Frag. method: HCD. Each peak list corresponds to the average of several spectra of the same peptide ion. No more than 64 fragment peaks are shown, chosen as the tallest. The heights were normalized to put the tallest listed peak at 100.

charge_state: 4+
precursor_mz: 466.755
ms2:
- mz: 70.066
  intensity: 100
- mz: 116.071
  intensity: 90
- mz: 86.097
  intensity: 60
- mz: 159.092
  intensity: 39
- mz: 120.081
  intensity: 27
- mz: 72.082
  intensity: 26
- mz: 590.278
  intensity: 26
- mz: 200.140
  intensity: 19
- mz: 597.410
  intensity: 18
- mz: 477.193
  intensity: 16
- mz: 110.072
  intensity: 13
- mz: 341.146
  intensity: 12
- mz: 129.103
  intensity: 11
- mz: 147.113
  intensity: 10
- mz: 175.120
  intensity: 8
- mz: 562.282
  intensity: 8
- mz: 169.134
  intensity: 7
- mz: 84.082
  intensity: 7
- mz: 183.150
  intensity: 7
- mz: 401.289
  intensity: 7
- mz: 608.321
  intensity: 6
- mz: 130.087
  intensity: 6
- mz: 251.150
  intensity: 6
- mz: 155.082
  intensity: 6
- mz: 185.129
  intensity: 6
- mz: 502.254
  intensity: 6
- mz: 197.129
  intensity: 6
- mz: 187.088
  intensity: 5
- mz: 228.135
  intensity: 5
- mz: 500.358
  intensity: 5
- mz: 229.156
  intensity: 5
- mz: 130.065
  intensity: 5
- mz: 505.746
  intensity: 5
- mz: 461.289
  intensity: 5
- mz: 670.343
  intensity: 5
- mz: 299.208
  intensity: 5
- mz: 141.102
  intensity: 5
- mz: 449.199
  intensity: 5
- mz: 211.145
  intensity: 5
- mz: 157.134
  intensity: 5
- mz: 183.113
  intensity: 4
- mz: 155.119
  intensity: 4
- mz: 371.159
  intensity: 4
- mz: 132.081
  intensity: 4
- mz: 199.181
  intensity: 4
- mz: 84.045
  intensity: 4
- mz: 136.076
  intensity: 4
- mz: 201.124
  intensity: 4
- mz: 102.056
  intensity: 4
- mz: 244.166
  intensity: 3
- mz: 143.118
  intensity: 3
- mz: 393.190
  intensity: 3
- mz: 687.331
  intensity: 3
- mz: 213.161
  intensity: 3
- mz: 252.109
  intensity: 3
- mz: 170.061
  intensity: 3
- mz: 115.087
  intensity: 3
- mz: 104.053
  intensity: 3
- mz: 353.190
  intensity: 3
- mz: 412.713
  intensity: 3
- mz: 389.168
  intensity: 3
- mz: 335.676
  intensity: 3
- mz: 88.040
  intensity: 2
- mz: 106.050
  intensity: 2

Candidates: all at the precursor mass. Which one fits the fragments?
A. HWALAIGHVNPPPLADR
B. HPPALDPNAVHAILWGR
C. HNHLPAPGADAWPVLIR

Final answer: C, HNHLPAPGADAWPVLIR.

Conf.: secure, 99%
Fragment ions:
70.066 P immonium
72.082 V immonium
86.097 L/I immonium
88.040 D immonium
110.072 H immonium
155.082 int. PG
159.092 W immonium
169.134 int. PV-CO
175.120 y1+
183.150 int. LP-CO
197.129 int. PV
211.145 int. LP
213.161 int. VL
251.150 int. HL
252.109 b2+
299.208 y5++
335.676 b6++
341.146 int. PGAD
371.159 b3-H2O+
389.168 b3+
401.289 y3+
412.713 b8++
500.358 y4+
502.254 b4+
505.746 b10++
597.410 y5+
670.343 b6+